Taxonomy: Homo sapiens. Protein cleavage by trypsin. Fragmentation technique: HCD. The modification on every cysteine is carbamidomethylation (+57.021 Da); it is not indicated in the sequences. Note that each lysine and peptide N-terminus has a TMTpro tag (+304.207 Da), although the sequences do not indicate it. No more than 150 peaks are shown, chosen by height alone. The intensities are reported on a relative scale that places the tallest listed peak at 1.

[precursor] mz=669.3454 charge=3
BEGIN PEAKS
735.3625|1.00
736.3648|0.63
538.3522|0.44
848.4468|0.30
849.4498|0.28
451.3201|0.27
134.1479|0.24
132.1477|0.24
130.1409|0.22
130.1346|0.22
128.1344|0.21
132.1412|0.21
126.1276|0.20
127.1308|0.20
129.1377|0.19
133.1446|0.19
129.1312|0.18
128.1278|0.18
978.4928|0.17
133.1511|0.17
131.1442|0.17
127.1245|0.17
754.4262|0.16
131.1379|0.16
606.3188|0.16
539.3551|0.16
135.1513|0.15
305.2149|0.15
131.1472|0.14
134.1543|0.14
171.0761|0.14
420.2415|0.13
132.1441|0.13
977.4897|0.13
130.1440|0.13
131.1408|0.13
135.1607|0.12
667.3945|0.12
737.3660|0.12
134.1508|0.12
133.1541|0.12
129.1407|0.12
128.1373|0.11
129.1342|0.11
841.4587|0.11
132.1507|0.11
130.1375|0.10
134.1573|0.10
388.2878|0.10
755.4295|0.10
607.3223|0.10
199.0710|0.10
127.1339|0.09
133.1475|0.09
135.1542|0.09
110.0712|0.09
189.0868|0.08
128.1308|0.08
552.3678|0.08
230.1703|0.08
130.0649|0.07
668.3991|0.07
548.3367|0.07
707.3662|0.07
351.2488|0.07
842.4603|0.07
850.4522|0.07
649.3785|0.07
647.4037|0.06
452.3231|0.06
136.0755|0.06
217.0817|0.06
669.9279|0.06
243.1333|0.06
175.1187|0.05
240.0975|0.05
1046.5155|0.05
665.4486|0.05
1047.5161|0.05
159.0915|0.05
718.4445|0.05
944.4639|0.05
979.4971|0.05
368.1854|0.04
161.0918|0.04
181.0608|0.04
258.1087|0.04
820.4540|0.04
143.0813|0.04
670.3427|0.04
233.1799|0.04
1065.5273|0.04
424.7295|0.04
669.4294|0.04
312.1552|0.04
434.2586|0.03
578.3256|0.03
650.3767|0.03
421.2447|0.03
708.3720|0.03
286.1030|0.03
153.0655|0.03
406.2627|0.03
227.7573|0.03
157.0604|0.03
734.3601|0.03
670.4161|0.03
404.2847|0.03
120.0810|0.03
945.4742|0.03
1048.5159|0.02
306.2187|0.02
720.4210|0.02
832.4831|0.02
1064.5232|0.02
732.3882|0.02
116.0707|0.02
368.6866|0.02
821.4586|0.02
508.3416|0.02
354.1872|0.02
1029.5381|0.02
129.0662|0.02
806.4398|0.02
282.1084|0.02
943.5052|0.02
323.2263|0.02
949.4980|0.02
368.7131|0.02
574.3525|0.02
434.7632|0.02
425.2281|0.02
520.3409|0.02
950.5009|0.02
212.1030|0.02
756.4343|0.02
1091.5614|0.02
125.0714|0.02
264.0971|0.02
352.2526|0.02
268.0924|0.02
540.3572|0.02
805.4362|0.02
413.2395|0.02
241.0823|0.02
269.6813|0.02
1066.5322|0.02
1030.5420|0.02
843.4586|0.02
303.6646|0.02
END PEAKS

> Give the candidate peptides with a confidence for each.
DWEIESTSSESK (confident)

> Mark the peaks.
126.1276: reporter, 127.1245: reporter, 127.1308: reporter, 127.1339: reporter, 128.1278: reporter, 128.1308: reporter, 128.1344: reporter, 128.1373: reporter, 129.1312: reporter, 129.1342: reporter, 129.1377: reporter, 129.1407: reporter, 130.1346: reporter, 130.1375: reporter, 130.1409: reporter, 130.1440: reporter, 131.1379: reporter, 131.1408: reporter, 131.1442: reporter, 131.1472: reporter, 132.1412: reporter, 132.1441: reporter, 132.1477: reporter, 132.1507: reporter, 133.1446: reporter, 133.1475: reporter, 133.1511: reporter, 133.1541: reporter, 134.1479: reporter, 134.1508: reporter, 134.1543: reporter, 134.1573: reporter, 135.1513: reporter, 135.1542: reporter, 135.1607: reporter, 159.0915: immonium W, 161.0918: internal ST-CO, 171.0761: internal ST-H2O, 189.0868: internal ST, 199.0710: internal ES-H2O, 217.0817: internal ES, 243.1333: internal EI, 269.6813: y2++, 305.2149: intact tag, 306.2187: intact tag 13C, 368.7131: y4-H2O++, 420.2415: b1+, 421.2447: b1+ 13C, 451.3201: y1+, 452.3231: y1+ 13C, 520.3409: y2-H2O+, 538.3522: y2+, 539.3551: y2+ 13C, 540.3572: y2+ 13C2, 578.3256: a2+, 606.3188: b2+, 607.3223: b2+ 13C, 649.3785: y3-H2O+, 650.3767: y3-H2O+ 13C, 667.3945: y3+, 668.3991: y3+ 13C, 707.3662: a3+, 708.3720: a3+ 13C, 735.3625: b3+, 736.3648: b3+ 13C, 737.3660: b3+ 13C2, 754.4262: y4+, 755.4295: y4+ 13C, 756.4343: y4+ 13C2, 820.4540: a4+, 821.4586: a4+ 13C, 841.4587: y5+, 842.4603: y5+ 13C, 843.4586: y5+ 13C2, 848.4468: b4+, 849.4498: b4+ 13C, 850.4522: b4+ 13C2, 949.4980: a5+, 950.5009: a5+ 13C, 977.4897: b5+, 1029.5381: y7+, 1030.5420: y7+ 13C, 1046.5155: b6-H2O+, 1047.5161: b6-H2O+ 13C, 1048.5159: b6-H2O+ 13C2, 1064.5232: b6+

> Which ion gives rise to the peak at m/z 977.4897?
The peak at m/z 977.4897 belongs to b5+, i.e. the first 5 residues (DWEIE), charge 1+.

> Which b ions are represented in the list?
b1, b2, b3, b4, b5 and b6.